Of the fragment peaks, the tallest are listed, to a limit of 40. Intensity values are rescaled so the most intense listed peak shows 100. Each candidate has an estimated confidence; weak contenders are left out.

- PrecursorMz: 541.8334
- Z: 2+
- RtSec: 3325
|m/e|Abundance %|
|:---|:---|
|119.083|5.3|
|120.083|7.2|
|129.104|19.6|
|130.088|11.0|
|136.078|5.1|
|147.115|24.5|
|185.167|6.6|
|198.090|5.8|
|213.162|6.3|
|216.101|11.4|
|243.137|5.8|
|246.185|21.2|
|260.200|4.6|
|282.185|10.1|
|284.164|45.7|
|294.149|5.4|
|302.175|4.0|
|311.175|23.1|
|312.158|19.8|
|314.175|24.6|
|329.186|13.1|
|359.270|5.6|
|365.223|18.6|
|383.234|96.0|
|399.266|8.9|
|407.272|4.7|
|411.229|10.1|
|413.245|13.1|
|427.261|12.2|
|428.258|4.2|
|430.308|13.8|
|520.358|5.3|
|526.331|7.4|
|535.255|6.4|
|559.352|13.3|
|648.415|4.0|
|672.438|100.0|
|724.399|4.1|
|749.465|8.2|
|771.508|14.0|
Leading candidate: no reliable match
Precursor neutral mass: 1081.652 Da

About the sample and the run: Conditions of this sample: material: bacterial cells; medium: meat simulation medium; time: exponential growth phase. Protein digestion was performed with trypsin. Instrument used: Q Exactive HF-X. Fragmentation used: HCD.